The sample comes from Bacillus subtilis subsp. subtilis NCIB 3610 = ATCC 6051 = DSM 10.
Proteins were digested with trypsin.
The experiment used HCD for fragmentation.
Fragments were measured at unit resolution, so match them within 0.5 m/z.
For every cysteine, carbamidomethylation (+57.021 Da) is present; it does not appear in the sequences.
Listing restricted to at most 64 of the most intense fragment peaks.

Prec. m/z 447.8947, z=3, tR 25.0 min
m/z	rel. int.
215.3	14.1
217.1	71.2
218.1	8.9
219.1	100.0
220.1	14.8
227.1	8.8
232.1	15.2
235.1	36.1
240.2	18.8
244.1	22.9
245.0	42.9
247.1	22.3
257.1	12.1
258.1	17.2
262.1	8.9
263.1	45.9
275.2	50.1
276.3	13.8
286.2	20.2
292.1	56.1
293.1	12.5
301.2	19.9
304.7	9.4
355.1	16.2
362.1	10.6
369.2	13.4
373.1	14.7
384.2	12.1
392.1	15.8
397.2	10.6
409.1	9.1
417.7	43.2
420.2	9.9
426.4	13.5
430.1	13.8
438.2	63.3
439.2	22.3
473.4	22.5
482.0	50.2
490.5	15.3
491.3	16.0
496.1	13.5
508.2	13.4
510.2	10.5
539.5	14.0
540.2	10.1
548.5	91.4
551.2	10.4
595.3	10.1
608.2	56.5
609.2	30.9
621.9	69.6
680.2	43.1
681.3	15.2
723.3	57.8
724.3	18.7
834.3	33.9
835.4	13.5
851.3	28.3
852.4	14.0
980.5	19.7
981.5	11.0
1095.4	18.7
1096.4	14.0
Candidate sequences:
- VFDEQDGIYKK - 99%
Formula: C61H92N14O20
Precursor error: +0.8 ppm
Intensity explained: 47%
Bonds covered: 9 of 10
Protein: Nitrite reductase [NAD(P)H] (nasD, P42435)
Position in protein: 344-354
Residues whose order the peaks leave open: none
Explained peaks: 219.1 is a2, 247.1 is b2, 257.1 is y2-H2O, 258.1 is y2-NH3, 275.2 is y2, 301.2 is b5-H2O++, 304.7 is y5++, 362.1 is b3 or y6++, 420.2 is y3-H2O, 426.4 is y7++, 438.2 is y3, 439.2 is y3 M+1, 548.5 is y9++, 551.2 is y4, 608.2 is y5, 621.9 is y10++, 723.3 is y6, 724.3 is y6 M+1, 851.3 is y7, 852.4 is y7 M+1, 980.5 is y8, 981.5 is y8 M+1, 1095.4 is y9, 1096.4 is y9 M+1